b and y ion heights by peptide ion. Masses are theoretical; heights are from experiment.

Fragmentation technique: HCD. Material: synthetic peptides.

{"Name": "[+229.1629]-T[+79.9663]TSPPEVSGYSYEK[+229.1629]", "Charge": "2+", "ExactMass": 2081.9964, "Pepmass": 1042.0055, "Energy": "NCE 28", "masses": [376.28,411.18,505.32,512.23,599.26,668.38,694.35,696.32,742.88,755.41,786.39,918.48,922.41,975.50,1021.48,1062.53,1161.60,1290.64,1328.60,1387.69,1484.75,1571.78,1672.83,1707.74], "heights": [360,460,140,70,569,120,30,30,509,210,10,60,100,310,120,310,150,30,40,150,999,150,180,20], "ion": ["y1+","b1+","y2+","b2+","b3+","y3+","y10++","b4+","y11++","y4+","y12++","y5+","b6+","y6+","b7+","y7+","y8+","y9+","b10+","y10+","y11+","y12+","y13+","b13+"]}

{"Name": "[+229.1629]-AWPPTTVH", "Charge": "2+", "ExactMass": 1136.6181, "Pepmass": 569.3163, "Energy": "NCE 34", "masses": [156.08,255.15,301.21,356.19,487.29,584.34,651.35,782.44,883.49,982.56], "heights": [999,160,150,40,519,50,100,70,280,190], "ion": ["y1+","y2+","b1+","y3+","b2+","b3+","y6+","b5+","b6+","b7+"]}

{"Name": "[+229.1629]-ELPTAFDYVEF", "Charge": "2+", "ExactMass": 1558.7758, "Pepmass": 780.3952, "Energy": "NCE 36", "masses": [166.09,295.13,359.21,472.30,569.35,670.40,741.43,888.50,1003.53,1166.59,1265.66], "heights": [100,10,110,280,20,210,430,70,999,180,20], "ion": ["y1+","y2+","b1+","b2+","b3+","b4+","b5+","b6+","b7+","b8+","b9+"]}

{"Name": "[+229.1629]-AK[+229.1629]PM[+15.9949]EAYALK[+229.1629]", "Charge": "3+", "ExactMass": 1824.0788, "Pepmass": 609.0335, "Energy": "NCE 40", "masses": [245.18,301.21,329.74,376.28,378.26,451.78,489.36,516.30,551.82,560.40,633.35,658.47,668.87,723.46,762.95,794.50,923.54,1031.60,1102.63,1167.63], "heights": [10,460,519,999,60,40,719,140,140,769,90,330,50,519,10,440,160,20,20,30], "ion": ["y2++","b1+","b2++","y1+","b3++","b4++","y2+","b5++","b6++","y3+","b7++","b2+","b8++","y4+","y9++","y5+","y6+","b5+","b6+","y8+"]}

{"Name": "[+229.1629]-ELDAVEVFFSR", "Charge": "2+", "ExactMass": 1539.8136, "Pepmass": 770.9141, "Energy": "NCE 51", "masses": [175.12,262.15,359.21,409.22,472.30,556.29,587.32,655.36,658.36,757.43,886.47,954.50], "heights": [450,120,480,60,130,50,999,50,579,220,110,20], "ion": ["y1+","y2+","b1+","y3+","b2+","y4+","b3+","y5+","b4+","b5+","b6+","y8+"]}

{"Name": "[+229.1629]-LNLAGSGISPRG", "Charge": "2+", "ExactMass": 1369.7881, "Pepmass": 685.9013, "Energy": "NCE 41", "masses": [232.14,329.19,343.25,416.23,457.30,529.31,570.38,586.33,641.42,648.39,673.36,698.44,730.38,785.47,801.42,842.49,914.51,955.58,1028.55,1042.61,1139.66], "heights": [34,425,689,172,999,57,517,126,321,23,80,195,230,207,310,562,161,126,379,80,23], "ion": ["y2+","y3+","b1+","y4+","b2+","y5+","b3+","y6+","b4+","b11++","y7+","b5+","y8+","b6+","y9+","b7+","y10+","b8+","y11+","b9+","b10+"]}

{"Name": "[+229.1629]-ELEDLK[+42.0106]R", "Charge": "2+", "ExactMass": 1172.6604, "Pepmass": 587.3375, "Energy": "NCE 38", "masses": [175.12,287.17,345.22,359.21,458.31,472.30,573.34,601.34,702.38,716.37,815.46,829.45], "heights": [999,10,50,310,470,90,70,70,10,250,20,40], "ion": ["y1+","y4++","y2+","b1+","y3+","b2+","y4+","b3+","y5+","b4+","y6+","b5+"]}

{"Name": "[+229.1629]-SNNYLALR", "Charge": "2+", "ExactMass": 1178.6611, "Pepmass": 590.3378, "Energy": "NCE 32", "masses": [175.12,317.20,359.24,431.25,472.32,545.29,635.39,708.35,749.43,821.44,863.47,892.47,1005.56], "heights": [999,40,50,50,40,270,90,380,80,360,140,729,320], "ion": ["y1+","b1+","y3+","b2+","y4+","b3+","y5+","b4+","y6+","b5+","y7+","b6+","b7+"]}

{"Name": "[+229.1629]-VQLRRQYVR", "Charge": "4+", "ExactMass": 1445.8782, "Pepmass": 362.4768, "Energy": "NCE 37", "masses": [175.12,274.19,294.87,329.24,330.87,337.55,361.21,363.74,373.56,437.25,441.80,457.30,559.83,565.31,570.38], "heights": [999,450,40,569,40,30,100,70,70,320,110,290,40,270,70], "ion": ["y1+","y2+","b5+++","b1+","y7+++","b6+++","y5++","b4++","y8+++","y3+","b5++","b2+","y8++","y4+","b3+"]}